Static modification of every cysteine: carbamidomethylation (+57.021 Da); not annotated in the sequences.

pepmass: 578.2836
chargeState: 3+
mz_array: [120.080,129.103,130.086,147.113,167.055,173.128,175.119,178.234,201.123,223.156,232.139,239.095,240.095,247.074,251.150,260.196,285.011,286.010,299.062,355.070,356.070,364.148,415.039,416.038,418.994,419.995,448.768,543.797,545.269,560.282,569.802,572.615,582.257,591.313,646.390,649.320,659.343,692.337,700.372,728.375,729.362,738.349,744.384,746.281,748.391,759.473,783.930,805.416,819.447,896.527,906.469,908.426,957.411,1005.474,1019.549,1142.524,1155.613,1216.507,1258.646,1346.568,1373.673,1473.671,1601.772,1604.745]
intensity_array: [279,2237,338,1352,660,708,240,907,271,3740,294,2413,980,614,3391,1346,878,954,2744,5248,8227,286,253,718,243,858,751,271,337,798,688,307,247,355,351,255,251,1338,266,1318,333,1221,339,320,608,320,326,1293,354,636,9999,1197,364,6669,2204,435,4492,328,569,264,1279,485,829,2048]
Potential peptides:
- KEAYVHPCVMEELK: 0.99
Molecular formula: C76H121N19O23S2 | Calculated monoisotopic mass: 1731.8324 Da | Precursor mass error: -2.0 ppm | Intensity explained: 25% | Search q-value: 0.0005 | Residues the ladder does not order: A3-V5, M10-E12
What each peak is: y1-H2O at 129.103, y1-NH3 at 130.086, y1 at 147.113, y2 at 260.196, int. EAY at 364.148, precursor-NH3^3 at 572.615, b5 at 591.313, y5 at 649.320, a6 at 700.372, b6 at 728.375, y12-H2O^2 at 729.362, y12^2 at 738.349, int. PCVMEE at 746.281, y6 at 748.391, y7 at 908.426, y8 at 1005.474, y9 at 1142.524, b12 at 1473.671, y13 at 1604.745

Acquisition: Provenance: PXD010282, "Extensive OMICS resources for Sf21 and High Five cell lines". The study covers Spodoptera frugiperda and Trichoplusia ni. Recorded for this sample: strain: High Five; material: cells; extract: tryptic peptides, high pH reversed-phase prefractionated; method: MaxQuant Andromeda peak list, HCD FTMS. Peptides were produced with trypsin as the protease. The software merged each recognised isotope cluster into one peak at charge 1.